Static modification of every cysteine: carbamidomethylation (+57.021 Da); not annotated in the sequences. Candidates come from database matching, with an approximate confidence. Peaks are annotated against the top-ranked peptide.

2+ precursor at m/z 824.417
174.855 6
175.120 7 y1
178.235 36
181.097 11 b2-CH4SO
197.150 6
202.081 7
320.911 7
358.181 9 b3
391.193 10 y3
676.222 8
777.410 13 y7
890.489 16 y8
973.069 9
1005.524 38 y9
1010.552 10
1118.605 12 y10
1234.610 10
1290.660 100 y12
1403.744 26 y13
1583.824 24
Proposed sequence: M(ox)PIGDIDLSSVISER - 0.99
Intensity explained: 66%
Measured neutral mass: 1646.819 Da
Residues the ladder does not order: M1-P2, G4-D5, S9-I12, S13-E14

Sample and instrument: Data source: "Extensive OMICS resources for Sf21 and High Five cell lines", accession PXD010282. Species listed for the study: Spodoptera frugiperda and Trichoplusia ni. The sample: strain: High Five; material: cells; extract: tryptic peptides, high pH reversed-phase prefractionated; method: MaxQuant Andromeda peak list, HCD FTMS. enzyme=trypsin. Where isotope peaks gave a fragment's charge, it was converted to its singly charged m/z.